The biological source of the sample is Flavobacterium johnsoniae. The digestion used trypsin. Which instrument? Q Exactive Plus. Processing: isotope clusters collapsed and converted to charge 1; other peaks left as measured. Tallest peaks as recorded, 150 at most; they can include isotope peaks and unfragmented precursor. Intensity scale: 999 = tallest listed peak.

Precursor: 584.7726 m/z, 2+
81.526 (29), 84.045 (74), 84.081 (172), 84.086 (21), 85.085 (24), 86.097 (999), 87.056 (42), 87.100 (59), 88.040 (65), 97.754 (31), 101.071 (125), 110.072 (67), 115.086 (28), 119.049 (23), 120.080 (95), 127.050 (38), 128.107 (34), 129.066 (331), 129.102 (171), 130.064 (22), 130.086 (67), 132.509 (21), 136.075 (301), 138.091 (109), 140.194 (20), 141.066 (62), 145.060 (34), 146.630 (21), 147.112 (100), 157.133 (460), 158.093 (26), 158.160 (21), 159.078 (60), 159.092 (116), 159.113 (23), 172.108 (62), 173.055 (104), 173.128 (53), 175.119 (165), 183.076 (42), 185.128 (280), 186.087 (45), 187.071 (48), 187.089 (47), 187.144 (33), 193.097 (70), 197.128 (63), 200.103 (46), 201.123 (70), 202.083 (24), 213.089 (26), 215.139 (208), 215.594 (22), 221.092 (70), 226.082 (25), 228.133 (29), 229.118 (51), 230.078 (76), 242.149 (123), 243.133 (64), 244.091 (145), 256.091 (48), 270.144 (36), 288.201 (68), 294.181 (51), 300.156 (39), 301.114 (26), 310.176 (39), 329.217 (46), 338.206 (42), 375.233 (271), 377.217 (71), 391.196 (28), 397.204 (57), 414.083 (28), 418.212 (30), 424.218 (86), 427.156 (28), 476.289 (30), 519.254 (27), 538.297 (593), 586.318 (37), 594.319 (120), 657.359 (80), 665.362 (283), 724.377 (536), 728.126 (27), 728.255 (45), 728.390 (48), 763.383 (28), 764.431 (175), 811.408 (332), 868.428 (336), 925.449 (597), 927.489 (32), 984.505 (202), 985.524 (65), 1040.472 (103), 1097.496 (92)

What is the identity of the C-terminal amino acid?
Arginine, R.

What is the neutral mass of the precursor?
Multiplying (m/z − 1.00728) by 2 gives a neutral mass of 1167.531 Da.

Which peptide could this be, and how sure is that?
AGDGGSWYSLR (prob. 99%)

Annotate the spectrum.
ion	m/z
y1	175.119
y2	288.201
y3	375.233
y4	538.297
y5	724.377
y6	811.408
y7	868.428
y8	925.449
y9	1040.472
y10	1097.496
b2	129.066
b3	244.091
b4	301.114
y1-17	158.093
y6-18^2	397.204
b3-18	226.082
b6-18	427.156
a2	101.071
internal GS-18	127.050
internal GS	145.060
internal GD	173.055
internal SL-28	173.128
internal SL	201.123
internal GGS	202.083
internal GDG	230.078
imm(L/I)	86.097
imm(D)	88.040
imm(Y)	136.075
imm(W)	159.092
imm(L/I) iso1	87.100

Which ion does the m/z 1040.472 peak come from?
The annotation at m/z 1040.472 is y9, which stands for the last 9 residues (DGGSWYSLR), charge 1+.